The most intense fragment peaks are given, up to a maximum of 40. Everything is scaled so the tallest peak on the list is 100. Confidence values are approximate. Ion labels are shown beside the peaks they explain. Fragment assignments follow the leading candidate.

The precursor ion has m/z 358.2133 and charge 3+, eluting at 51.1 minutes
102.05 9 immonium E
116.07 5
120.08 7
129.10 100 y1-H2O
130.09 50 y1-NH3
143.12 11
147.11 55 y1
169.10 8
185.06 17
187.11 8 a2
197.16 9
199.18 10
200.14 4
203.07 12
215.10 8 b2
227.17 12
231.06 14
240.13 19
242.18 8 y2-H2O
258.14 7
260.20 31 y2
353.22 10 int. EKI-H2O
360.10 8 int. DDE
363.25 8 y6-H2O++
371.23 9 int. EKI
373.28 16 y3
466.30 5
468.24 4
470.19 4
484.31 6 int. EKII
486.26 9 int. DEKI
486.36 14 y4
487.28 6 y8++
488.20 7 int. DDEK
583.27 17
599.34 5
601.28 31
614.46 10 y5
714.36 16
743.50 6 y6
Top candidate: VDDEKIILK
Confidence: 0.99
Modifications: none
Formula: C48H85N11O16
Calculated monoisotopic mass: 1071.6176 Da
Mass error: +0.5 ppm
Share of listed intensity explained: 63%
Protein: Transition state regulatory protein AbrB (abrB, P08874)
Protein's organism: Bacillus subtilis
Measured neutral mass: 1071.618 Da

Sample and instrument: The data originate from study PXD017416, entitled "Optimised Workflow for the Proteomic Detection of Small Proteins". The biological material was derived from Bacillus subtilis subsp. subtilis str. 168. Sample details: strain: 168 trp+; material: cells (intracellular proteins); extract: Lys-C digest; method: Q Exactive, HCD. Fragment ions were generated by HCD.